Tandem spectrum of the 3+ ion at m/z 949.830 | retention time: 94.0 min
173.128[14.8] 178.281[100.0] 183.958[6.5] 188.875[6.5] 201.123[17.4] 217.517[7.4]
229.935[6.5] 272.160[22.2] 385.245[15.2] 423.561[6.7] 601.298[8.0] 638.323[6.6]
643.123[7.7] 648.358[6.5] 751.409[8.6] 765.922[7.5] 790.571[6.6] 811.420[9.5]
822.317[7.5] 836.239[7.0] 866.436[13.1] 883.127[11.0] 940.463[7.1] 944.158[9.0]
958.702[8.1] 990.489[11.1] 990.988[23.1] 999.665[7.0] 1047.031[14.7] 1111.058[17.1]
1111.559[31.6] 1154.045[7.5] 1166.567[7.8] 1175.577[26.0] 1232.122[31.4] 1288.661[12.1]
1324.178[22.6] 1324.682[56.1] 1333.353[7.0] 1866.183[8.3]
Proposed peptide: TVAILEQLTEEQLDREIDLTSAFGR
Assignment confidence: 0.90
PTMs: none | Molecular formula: C123H203N33O44 | Bonds covered: 10 of 24 | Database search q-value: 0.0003 | Protein: Uncharacterized protein YjoA (yjoA, O34334) | Neutral mass: 2846.468 Da
Peak labels: 173.128 [a2] | 201.123 [b2] | 272.160 [b3] | 385.245 [b4] | 638.323 [y6] | 751.409 [y7] | 866.436 [y8] | 883.127 [y23^3] | 944.158 [prec-NH3^3] | 990.489 [y17^2] | 990.988 [y17^2+i] | 1047.031 [y18^2] | 1111.058 [y19^2] | 1111.559 [y19^2+i] | 1166.567 [y20-H2O^2] | 1175.577 [y20^2] | 1232.122 [y21^2] | 1288.661 [y22^2] | 1324.178 [y23^2] | 1324.682 [y23^2+i]

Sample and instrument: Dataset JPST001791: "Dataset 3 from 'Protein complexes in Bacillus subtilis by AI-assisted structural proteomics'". The biological source of the sample is Bacillus subtilis subsp. subtilis str. 168. For digestion, trypsin was used. Mass spectrometer used: Orbitrap Fusion Lumos.